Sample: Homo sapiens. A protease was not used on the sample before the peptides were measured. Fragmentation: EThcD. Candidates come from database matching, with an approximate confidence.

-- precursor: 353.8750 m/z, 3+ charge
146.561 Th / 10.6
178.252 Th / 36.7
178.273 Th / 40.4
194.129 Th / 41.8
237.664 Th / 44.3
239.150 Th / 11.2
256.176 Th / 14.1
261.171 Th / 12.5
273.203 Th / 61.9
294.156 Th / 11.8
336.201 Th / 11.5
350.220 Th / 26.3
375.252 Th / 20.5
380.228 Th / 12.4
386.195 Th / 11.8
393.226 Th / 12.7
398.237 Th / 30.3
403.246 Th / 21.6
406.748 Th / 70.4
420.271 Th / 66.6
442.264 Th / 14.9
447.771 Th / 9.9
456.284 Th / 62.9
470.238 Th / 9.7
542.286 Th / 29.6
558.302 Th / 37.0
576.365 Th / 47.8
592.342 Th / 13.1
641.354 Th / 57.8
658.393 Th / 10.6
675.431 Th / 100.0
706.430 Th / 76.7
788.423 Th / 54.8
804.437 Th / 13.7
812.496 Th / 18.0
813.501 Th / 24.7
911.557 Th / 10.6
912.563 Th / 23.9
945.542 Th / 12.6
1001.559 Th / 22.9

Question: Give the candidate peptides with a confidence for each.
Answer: VRFVGVHVF (99%)

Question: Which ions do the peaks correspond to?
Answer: b2-NH3 = 239.15, b2 = 256.18, c2 = 273.20, GVH internal = 294.16, VHV internal = 336.20, a3 = 375.25, z3 = 386.20, VGVH internal = 393.23, b7++ = 398.24, b3 = 403.25, c7++ = 406.75, c3 = 420.27, b8++ = 447.77, c8++ = 456.28, z5 = 542.29, y5 = 558.30, c5 = 576.37, z6 = 641.35, c6 = 675.43, z7 = 788.42, y7 = 804.44, c7 = 812.50, c8 = 911.56

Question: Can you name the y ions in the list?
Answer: y5 and y7.

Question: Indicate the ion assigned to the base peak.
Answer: m/z 675.431: c6, the first 6 residues (VRFVGV), charge 1+.

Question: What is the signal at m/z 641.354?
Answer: Peak at m/z 641.354, assigned z6: the last 6 residues (VGVHVF), charge 1+.

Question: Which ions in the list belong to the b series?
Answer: b2, b3, b7 and b8.